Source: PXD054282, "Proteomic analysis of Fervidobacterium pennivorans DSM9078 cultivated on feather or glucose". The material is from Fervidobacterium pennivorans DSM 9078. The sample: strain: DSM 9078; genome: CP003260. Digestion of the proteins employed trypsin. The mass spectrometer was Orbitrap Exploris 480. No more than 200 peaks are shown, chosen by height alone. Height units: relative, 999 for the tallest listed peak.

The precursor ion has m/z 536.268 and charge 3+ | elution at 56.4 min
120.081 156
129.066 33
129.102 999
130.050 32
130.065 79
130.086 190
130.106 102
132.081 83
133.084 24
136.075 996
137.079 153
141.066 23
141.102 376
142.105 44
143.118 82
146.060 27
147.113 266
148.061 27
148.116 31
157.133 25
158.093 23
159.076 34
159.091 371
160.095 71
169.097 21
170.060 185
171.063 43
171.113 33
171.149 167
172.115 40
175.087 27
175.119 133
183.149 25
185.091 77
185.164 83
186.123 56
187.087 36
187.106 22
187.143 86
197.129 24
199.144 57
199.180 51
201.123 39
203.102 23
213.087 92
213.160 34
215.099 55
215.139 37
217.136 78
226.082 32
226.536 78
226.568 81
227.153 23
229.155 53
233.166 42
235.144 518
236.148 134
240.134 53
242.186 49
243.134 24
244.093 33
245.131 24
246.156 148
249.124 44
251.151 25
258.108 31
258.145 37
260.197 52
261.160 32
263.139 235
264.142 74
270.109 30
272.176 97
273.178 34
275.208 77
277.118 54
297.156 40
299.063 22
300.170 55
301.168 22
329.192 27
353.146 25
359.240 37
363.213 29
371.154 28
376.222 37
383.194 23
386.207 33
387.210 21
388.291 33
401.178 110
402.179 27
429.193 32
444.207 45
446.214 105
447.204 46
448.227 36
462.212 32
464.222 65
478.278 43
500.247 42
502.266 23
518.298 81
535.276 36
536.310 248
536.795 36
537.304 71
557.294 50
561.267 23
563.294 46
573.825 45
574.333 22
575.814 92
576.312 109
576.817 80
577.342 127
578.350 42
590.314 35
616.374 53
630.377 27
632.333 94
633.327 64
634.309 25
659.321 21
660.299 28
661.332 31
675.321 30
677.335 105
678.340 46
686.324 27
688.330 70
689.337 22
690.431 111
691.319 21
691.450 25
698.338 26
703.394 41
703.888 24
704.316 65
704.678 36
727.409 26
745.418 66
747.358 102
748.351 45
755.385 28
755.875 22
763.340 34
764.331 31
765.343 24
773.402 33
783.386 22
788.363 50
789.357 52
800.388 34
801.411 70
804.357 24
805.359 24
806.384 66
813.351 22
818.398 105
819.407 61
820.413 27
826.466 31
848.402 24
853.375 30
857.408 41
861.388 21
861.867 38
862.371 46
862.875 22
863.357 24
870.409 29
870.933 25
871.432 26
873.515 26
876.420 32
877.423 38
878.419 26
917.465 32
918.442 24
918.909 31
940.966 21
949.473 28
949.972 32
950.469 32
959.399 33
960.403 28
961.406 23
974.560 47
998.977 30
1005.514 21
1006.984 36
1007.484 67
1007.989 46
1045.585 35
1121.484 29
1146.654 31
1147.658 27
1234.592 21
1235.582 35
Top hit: MLKEEGIENVW(diox)AR, probability 40%
Explained peaks: 158.093 (y1-17); 159.091 (imm W); 160.095 (imm W isotope); 175.119 (y1); 217.136 (a2); 245.131 (b2); 246.156 (y2); 446.214 (y3-18); 447.204 (y3-17); 464.222 (y3); 502.266 (b4); 563.294 (y4); 660.299 (y5-17); 677.335 (y5); 678.340 (y5 isotope); 688.330 (b6); 689.337 (b6 isotope); 788.363 (y6-18); 789.357 (y6-17); 801.411 (b7); 806.384 (y6)